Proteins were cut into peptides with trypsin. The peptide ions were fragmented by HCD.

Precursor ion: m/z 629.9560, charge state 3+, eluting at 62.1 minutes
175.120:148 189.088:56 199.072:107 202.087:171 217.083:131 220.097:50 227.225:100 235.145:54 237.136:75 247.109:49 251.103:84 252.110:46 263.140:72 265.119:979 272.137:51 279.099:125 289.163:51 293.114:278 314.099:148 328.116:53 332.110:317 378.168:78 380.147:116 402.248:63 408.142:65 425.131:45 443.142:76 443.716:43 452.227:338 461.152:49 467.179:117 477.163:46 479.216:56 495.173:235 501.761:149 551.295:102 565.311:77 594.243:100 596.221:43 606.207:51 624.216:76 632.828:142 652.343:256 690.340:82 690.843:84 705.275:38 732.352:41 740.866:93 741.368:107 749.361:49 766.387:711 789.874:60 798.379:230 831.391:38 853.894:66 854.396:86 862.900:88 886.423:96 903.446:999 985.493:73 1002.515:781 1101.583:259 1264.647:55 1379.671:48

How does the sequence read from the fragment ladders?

Precursor m/z = 629.9560, charge = 3+, neutral mass = 1886.846 Da.

y series from the C-terminal end, starting value H2O + H+ (19.018):
y1 175.120: +156.102 = R
y2 289.163: +114.043 = N
y3 402.248: +113.085 = L/I
y4 565.311: +163.063 = Y
y5 652.343: +87.032 = S
y6 766.387: +114.044 = N
y7 903.446: +137.059 = H
y8 1002.515: +99.069 = V
y9 1101.583: +99.068 = V
y10 1264.647: +163.064 = Y
y11 1379.671: +115.024 = D
What remains between the final y ion and the whole peptide (MH+)? 508.18 = a stretch that the mass alone does not identify

The b series goes from the N-terminus, and its starting value is a proton (1.007):
b2 293.114: +292.107 = a mass that would fit E + Y
b3 408.142: +115.028 = D
b5 624.216: +216.074 = a mass that would fit C + L/I, or D + T, or E + S

b 408.142 plus y 1379.671 differs from the neutral mass plus two protons by 101.05 = T

Reading, N- to C-terminus: <gap 292.107>DTDYVVHNSYLNR (unresolved stretches are given as masses). L stands for leucine or isoleucine, which have the same mass.

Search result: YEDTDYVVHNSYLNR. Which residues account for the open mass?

Gap 292.107 -> YE (292.106)
Peptide mass: 1886.844 Da (calculated).

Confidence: 99%
Matched peaks:
ion	m/z
y1	175.120
int DT-CO	189.088
int DT-H2O	199.072
int DT	217.083
int YV-CO	235.145
int VH	237.136
int SY	251.103
int HN	252.110
int YV	263.140
a2	265.119
y2-NH3	272.137
int DY	279.099
y2	289.163
b2	293.114
int DTD-H2O	314.099
int DTD	332.110
int DYV	378.168
a3	380.147
y3	402.248
b3	408.142
y7-NH3²⁺	443.716
y7²⁺	452.227
int EDTD	461.152
int TDYV	479.216
int DTDY	495.173
y8²⁺	501.761
y9²⁺	551.295
y4	565.311
a5	596.221
b5-H2O	606.207
b5	624.216
y10²⁺	632.828
y5	652.343
y11²⁺	690.340
y11²⁺+i	690.843
y12-NH3²⁺	732.352
y12²⁺	740.866
y12²⁺+i	741.368
y6-NH3	749.361
y6	766.387
y13²⁺	798.379
y14-H2O²⁺	853.894
y14-H2O²⁺+i	854.396
y14²⁺	862.900
y7-NH3	886.423
y7	903.446
y8-NH3	985.493
y8	1002.515
y9	1101.583
y10	1264.647
y11	1379.671